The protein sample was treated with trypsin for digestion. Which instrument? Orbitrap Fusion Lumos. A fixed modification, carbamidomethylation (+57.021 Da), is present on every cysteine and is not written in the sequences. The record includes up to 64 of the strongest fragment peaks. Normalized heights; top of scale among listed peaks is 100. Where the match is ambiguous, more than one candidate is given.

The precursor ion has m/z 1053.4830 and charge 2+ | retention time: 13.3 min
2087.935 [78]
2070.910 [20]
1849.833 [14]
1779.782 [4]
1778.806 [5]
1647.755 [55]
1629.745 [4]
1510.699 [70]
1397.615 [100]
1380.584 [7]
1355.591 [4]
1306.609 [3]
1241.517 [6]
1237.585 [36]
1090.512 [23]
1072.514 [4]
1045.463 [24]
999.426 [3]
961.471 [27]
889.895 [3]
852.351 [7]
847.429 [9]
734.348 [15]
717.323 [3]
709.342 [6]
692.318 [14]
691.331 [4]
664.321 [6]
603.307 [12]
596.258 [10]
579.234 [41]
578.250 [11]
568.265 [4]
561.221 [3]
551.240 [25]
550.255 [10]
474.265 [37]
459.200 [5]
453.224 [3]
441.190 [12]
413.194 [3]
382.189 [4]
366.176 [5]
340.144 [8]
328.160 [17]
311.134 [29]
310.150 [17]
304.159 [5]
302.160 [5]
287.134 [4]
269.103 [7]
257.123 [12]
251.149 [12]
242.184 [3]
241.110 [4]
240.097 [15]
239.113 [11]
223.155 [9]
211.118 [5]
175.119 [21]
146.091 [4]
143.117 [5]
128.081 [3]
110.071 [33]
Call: QQAMHLCFENLMEGIER (near certain, 99%)
Elemental formula: C88H140N26O28S3
Calculated mass: 2104.9493 Da
Precursor error: +1.0 ppm
Share of listed intensity explained: 78%
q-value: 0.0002
Precursor neutral mass: 2104.951 Da
Order taken from the database: G14-I15
Annotated peaks: 1397.615 -> y11, 1510.699 -> y12, 1647.755 -> y13, 579.234 -> b5-17, 474.265 -> y4, 1237.585 -> y10, 110.071 -> Imm-H, 311.134 -> b3-17, 961.471 -> y8, 1090.512 -> y9, 175.119 -> y1, 328.160 -> b3, 310.150 -> b3-18, 734.348 -> y6, 240.097 -> b2-17, 692.318 -> b6-17, 1849.833 -> y15, 251.149 -> internal-HL, 441.190 -> b4-18, 257.123 -> b2, 603.307 -> y5, 578.250 -> b5-18, 239.113 -> b2-18, 596.258 -> b5, 847.429 -> y7, 223.155 -> internal-HL-28, 340.144 -> internal-AMH, 269.103 -> internal-MH, 852.351 -> b7-17, 1380.584 -> y11-17, 1241.517 -> b10-18, 709.342 -> b6, 304.159 -> y2, 459.200 -> b4, 1778.806 -> y14, 1629.745 -> y13-18, 1355.591 -> b11-17, 382.189 -> internal-MHL, 287.134 -> y2-17, 691.331 -> b6-18, 568.265 -> a5, 241.110 -> internal-MH-28, 1072.514 -> y9-18, 889.895 -> y14(2+), 453.224 -> internal-AMHL, 717.323 -> y6-17